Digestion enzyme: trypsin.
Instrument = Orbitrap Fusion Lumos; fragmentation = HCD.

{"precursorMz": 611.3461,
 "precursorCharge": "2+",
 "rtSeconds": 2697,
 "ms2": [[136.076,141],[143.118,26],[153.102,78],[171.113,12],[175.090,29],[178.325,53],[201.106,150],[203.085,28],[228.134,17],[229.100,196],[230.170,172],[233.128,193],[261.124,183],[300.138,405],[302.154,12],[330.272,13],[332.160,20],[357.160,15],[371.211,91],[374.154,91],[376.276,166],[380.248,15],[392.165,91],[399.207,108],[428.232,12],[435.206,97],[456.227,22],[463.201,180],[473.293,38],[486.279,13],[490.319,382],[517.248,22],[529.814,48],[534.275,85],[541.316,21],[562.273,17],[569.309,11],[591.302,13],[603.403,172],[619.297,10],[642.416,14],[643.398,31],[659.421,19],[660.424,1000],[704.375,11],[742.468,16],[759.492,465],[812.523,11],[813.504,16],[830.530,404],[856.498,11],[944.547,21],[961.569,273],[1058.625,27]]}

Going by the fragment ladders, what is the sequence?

In neutral form, the 2+ precursor at m/z 611.3461 has a mass of 1220.678 Da.

The y ions, taken from the C-terminus, build up from water plus a proton (19.018):
y1 376.276: +357.258 = K(+229.16)
y2 490.319: +114.043 = N
y3 603.403: +113.084 = L/I
y4 660.424: +57.021 = G
y5 759.492: +99.068 = V
y6 830.530: +71.038 = A
y7 961.569: +131.039 = M
y8 1058.625: +97.056 = P
Gap between the last y ion and the whole peptide (MH+): 163.06 = Y

b series, N-terminal end first, starting from the mass of a proton (1.007):
b2 261.124: +260.117 = a gap consistent with L/I + M(+15.99), or P + Y
b3 392.165: +131.041 = M
b4 463.201: +71.036 = A
b5 562.273: +99.072 = V
b6 619.297: +57.024 = G
Last b -> MH+ - H2O (whole peptide): 584.38 = a gap, not read here

Result: YPMAVGLNK(tmt), 1220.679 Da (calculated). The steps do not tell L from I, so the letters chosen there are not shown by the ladders.

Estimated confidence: firm, 99%
Peak assignments: imm(Y) (136.076), int(AV-28) (143.118), int(AV) (171.113), int(MA-28) (175.090), int(PM-28) (201.106), int(MA) (203.085), int(LN) (228.134), int(PM) (229.100), tag ion (230.170), a2 (233.128), b2 (261.124), int(PMA) (300.138), int(MAV) (302.154), b3-18 (374.154), y1 (376.276), y5(2+) (380.248), b3 (392.165), int(PMAV) (399.207), a4 (435.206), int(PMAVG) (456.227), b4 (463.201), y2-17 (473.293), y2 (490.319), y8(2+) (529.814), a5 (534.275), b5 (562.273), int(PMAVGL) (569.309), y3 (603.403), b6 (619.297), y4-18 (642.416), y4-17 (643.398), y4 (660.424), y5-17 (742.468), y5 (759.492), y6-17 (813.504), y6 (830.530), y7-17 (944.547), y7 (961.569), y8 (1058.625)